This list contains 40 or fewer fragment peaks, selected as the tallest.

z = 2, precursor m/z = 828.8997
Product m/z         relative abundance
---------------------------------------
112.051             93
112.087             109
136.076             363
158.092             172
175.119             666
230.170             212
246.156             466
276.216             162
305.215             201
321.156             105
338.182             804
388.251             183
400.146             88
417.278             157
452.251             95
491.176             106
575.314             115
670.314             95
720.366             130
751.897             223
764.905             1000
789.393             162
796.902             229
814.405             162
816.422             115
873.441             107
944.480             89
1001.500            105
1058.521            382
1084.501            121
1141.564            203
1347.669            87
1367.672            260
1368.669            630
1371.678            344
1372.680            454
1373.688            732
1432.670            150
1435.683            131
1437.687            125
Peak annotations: 112.087 [R-NH3 immonium], 158.092 [y1-NH3], 175.119 [y1], 246.156 [y2], 305.215 [intact tag], 452.251 [b1], 575.314 [y5], 720.366 [b5-CH4SO], 796.902 [precursor-CH4SO^2], 816.422 [y8], 873.441 [y9], 944.480 [y10], 1001.500 [y11], 1058.521 [y12], 1141.564 [y13-CH4SO]
Sequence: [+304.2071]-M[+15.9949]M[+15.9949]GGAGPGSSLEAR (confidence 99%)
Modifications: a TMTpro tag on the N-terminus, oxidation on M1 and oxidation on M2 | Molecular formula: C60[13C]7H114N18[15N]2O24S2 | Calculated mass: 1655.7932 Da | Precursor error: -5.0 ppm | Bond coverage: 9 of 13 | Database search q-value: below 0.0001 | Organism: Homo sapiens | Order not fixed by the main ion series: P7-S9, S10-E12

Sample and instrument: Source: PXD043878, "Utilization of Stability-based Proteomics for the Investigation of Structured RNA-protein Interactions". Organism: Homo sapiens. Sample conditions: strain: LNCaP; material: nuclear lysate. The peptides result from digestion with trypsin. The spectra come from Orbitrap Exploris 480, and fragmentation was by HCD.